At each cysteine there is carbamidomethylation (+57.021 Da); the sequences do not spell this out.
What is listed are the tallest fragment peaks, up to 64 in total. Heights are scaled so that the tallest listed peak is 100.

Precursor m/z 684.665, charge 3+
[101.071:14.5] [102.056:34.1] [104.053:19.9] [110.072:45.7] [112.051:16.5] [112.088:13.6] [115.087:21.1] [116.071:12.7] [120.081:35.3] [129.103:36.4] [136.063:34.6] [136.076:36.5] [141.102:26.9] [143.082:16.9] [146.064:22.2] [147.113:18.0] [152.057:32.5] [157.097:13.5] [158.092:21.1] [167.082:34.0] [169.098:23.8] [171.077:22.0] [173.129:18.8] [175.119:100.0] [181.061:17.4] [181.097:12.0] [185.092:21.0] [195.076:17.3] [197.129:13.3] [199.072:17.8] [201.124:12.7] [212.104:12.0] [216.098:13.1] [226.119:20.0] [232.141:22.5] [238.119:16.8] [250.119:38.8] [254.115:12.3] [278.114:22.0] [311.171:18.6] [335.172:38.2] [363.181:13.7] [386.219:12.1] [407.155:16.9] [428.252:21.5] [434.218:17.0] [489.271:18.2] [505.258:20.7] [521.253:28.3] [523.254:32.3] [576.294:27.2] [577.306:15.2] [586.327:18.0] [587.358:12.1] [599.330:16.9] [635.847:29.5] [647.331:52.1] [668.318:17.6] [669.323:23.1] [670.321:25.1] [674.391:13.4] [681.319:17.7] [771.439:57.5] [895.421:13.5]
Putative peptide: APSDPVNPPGT(+79.97)PAPSLLEGR
Confidence: 90%
Molecular formula: C86H139N24O32P; Monoisotopic mass: 2050.9725 Da; Intensity explained: 27%; Backbone bonds with an ion: 8 of 19; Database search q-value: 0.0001; Species: Neurospora crassa; Precursor neutral mass: 2050.973 Da; Order not fixed by the main ion series: A1-P2, S3-N7, P8-A13
Ions assigned: y1 175.12, y7 771.44, imm(E) 102.06, a2 141.10, b2 169.10, y2 232.14, y1-NH3 158.09, int(PVN) 311.17, b7 681.32, b3-H2O 238.12, imm(R-NH3) 112.09, y6 674.39, y7^2 386.22, y5 587.36, y3^2 181.10

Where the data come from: Origin (species): Neurospora crassa. Sample details: strain: FGSC 2489; genotype: wild type; medium: Vogel's salts, pre-grown on 2% sucrose; treatment: D-xylose; dose: 2 mM; time: 2 minute; extract: IMAC phosphopeptide enrichment. The enzyme used for digestion was trypsin. For these measurements the instrument was Q Exactive.